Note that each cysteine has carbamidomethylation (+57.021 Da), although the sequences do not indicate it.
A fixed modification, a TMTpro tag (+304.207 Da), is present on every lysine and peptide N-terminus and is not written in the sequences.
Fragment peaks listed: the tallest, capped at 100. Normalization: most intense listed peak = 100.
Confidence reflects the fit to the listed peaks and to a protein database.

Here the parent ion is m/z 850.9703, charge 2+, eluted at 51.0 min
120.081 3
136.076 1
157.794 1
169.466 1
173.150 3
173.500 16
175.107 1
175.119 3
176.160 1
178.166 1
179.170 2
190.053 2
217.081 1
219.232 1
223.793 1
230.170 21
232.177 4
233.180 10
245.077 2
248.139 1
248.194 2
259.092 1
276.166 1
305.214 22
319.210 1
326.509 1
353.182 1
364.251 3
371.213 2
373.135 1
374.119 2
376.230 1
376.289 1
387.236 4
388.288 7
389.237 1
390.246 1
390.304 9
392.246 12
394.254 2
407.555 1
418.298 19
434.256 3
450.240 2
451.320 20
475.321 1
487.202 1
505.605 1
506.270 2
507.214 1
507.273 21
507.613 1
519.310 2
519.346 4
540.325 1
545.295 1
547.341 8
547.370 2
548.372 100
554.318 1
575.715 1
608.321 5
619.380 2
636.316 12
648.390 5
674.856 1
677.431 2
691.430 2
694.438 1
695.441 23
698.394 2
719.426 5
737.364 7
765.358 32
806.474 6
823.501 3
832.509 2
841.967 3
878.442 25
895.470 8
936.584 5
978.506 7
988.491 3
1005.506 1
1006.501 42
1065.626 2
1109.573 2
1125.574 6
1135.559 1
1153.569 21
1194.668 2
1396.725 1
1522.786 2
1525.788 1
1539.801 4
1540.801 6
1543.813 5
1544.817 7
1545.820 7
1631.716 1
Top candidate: SDEELQFPK (very strong)
Monoisotopic mass: 1699.9278 Da | Precursor mass error: -1.0 ppm | Matched intensity: 63% | Bond coverage: 8 of 8 | Source protein: Spire-type actin nucleation factor 1 (Spire1, A0A0G2JZR0) | Measured neutral mass: 1699.926 Da | Order not shown by the fragments: none
Assigned peaks: 120.081: F immonium; 217.081: int. DE-CO; 245.077: int. DE; 259.092: int. EE; 305.214: intact tag; 364.251: a1; 374.119: int. DEE; 392.246: b1; 451.320: y1; 487.202: int. DEEL; 507.273: b2; 548.372: y2; 608.321: a3; 636.316: b3; 677.431: y3-H2O; 695.441: y3; 737.364: a4; 765.358: b4; 806.474: y4-NH3; 823.501: y4; 841.967: precursor-H2O^2; 878.442: b5; 936.584: y5; 978.506: a6; 988.491: b6-H2O; 1006.501: b6; 1065.626: y6; 1125.574: a7; 1135.559: b7-H2O; 1153.569: b7; 1194.668: y7

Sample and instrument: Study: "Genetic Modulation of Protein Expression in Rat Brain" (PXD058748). Origin (species): Rattus norvegicus. Conditions of this sample: material: whole brain. The digestion used trypsin. For these measurements the instrument was Orbitrap Fusion and fragmentation was done by HCD.